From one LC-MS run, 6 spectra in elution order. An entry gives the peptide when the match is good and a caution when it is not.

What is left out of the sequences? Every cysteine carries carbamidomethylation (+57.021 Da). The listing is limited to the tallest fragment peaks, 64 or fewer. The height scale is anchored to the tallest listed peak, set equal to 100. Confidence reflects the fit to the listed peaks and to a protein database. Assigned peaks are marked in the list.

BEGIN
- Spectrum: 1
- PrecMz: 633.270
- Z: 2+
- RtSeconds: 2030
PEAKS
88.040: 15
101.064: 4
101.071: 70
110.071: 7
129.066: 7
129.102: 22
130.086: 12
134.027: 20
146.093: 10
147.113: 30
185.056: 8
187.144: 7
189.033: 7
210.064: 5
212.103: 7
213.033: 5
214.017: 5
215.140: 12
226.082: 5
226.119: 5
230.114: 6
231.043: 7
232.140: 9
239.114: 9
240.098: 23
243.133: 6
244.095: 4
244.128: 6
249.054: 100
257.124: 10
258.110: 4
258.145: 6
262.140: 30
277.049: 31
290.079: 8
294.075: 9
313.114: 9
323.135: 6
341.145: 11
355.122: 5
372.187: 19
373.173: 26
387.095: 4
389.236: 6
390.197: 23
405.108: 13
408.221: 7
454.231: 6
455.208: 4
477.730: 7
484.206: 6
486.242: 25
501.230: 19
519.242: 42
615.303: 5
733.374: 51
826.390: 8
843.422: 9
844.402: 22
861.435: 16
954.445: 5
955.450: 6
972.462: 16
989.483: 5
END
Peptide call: no peptide assigned

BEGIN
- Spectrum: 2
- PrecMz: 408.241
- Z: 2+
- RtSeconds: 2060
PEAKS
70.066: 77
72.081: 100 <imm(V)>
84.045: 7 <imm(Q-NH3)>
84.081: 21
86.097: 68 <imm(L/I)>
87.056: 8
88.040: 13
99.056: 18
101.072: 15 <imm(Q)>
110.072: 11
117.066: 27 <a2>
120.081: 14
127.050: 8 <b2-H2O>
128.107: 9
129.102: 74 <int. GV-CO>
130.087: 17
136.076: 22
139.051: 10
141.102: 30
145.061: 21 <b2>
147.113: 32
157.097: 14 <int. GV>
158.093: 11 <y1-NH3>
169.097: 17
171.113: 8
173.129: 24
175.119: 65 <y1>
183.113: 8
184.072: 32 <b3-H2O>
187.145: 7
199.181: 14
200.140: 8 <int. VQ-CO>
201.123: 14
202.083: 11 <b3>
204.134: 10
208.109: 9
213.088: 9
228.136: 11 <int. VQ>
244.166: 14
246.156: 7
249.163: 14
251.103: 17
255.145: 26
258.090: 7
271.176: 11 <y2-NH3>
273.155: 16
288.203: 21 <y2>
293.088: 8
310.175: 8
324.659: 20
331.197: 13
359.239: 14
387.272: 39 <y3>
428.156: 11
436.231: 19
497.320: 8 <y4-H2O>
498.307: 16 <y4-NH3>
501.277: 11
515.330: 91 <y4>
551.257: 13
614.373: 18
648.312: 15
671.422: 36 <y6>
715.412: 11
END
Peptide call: GSGVQVIR
Certainty: 95%
Calculated monoisotopic mass: 814.4661 Da

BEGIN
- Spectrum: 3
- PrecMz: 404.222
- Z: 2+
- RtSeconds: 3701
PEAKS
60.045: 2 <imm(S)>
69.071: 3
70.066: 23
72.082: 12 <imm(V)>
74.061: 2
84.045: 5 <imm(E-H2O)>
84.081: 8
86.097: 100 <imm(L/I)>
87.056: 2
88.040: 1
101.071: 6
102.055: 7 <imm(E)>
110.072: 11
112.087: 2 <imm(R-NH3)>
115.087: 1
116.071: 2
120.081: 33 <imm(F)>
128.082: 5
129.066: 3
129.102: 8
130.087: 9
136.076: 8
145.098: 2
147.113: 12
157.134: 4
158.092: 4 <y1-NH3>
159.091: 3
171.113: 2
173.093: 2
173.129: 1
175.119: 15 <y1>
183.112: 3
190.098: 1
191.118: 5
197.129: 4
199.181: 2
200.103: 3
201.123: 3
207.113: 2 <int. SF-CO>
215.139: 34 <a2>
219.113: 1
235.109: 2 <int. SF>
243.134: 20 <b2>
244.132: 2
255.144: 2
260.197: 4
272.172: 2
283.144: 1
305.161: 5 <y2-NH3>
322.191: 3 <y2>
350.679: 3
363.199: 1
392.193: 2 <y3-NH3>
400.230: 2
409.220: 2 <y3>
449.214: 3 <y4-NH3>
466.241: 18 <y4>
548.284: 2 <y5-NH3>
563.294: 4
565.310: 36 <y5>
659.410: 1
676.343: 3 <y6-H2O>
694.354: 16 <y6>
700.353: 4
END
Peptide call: IEVGSFR
Certainty: 98%
Calculated monoisotopic mass: 806.4287 Da

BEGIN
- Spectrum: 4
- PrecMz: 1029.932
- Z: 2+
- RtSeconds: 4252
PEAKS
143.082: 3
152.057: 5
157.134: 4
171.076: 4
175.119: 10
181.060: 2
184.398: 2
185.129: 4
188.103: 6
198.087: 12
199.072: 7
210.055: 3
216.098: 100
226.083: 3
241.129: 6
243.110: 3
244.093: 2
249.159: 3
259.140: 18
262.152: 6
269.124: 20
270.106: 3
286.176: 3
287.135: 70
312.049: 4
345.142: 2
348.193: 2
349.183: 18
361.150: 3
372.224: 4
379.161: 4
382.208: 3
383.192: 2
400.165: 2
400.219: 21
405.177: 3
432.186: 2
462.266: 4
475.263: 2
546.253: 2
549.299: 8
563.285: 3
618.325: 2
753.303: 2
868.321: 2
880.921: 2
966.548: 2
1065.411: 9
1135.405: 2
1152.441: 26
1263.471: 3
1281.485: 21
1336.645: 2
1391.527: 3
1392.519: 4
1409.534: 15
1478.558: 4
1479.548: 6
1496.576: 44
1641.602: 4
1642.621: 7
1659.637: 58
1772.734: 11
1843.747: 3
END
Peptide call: unassigned

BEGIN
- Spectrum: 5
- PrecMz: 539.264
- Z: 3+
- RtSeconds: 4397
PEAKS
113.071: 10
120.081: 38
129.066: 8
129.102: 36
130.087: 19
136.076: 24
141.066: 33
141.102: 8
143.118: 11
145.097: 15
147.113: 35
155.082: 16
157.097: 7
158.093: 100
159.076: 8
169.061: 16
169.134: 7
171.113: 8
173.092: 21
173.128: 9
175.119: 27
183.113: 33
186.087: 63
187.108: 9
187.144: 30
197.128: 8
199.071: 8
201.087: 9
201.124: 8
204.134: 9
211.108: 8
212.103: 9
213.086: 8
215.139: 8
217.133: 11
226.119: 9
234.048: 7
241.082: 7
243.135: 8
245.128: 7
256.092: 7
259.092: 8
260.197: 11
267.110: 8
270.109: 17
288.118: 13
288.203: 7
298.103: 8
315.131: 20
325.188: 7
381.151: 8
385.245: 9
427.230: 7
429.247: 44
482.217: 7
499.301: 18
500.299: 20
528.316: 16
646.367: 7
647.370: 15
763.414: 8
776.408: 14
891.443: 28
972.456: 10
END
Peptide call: unidentified

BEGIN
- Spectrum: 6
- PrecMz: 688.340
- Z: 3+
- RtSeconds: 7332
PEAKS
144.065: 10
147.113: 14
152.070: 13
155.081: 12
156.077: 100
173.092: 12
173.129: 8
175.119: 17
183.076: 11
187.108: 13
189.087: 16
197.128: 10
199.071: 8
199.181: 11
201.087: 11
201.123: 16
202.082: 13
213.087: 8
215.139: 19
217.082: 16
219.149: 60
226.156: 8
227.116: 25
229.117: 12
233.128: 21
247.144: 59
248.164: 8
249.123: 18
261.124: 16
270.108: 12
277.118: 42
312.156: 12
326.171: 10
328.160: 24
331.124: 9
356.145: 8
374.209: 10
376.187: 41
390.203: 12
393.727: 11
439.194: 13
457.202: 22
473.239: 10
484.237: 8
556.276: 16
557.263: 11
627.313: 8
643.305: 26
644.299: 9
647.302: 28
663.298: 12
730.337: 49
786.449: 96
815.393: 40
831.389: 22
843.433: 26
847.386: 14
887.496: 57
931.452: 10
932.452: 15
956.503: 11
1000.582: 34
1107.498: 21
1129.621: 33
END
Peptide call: unassigned

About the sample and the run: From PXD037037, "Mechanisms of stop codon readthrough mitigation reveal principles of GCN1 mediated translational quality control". The study's record names Caenorhabditis elegans and Homo sapiens. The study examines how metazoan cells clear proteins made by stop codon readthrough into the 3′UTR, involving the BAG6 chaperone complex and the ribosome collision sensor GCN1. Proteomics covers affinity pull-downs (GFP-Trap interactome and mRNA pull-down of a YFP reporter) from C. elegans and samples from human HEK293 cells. enzyme=trypsin. How were the spectra acquired? On Q Exactive HF, using HCD.